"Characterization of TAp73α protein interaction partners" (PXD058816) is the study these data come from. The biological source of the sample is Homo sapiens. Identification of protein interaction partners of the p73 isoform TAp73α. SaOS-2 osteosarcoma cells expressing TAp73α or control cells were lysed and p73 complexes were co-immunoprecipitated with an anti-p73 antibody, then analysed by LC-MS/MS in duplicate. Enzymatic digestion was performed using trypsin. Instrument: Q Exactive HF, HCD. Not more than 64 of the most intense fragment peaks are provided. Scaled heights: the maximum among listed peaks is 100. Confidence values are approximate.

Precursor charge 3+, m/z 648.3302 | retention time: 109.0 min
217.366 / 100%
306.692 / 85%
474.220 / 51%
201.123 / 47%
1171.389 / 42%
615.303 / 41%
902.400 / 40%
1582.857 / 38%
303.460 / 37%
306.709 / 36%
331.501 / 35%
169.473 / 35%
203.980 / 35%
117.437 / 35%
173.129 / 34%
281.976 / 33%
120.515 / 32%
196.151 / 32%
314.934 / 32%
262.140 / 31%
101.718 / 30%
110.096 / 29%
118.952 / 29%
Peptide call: VTEGLTDVILYHQPDDK (0.90)
Molecular formula: C86H135N21O30 | Calculated monoisotopic mass: 1941.9684 Da | Error: +0.2 ppm | Bonds covered: 5 of 16 | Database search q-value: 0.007 | Protein match: Heterogeneous nuclear ribonucleoprotein Q (SYNCRIP, O60506) | Observed mass: 1941.969 Da | Residues the ladder does not order: E3-L10, Y11-Q13, P14-D15, D16-K17
Annotation:
173.129,a2
201.123,b2
262.140,y2
474.220,y4
615.303,y16 3+
902.400,y7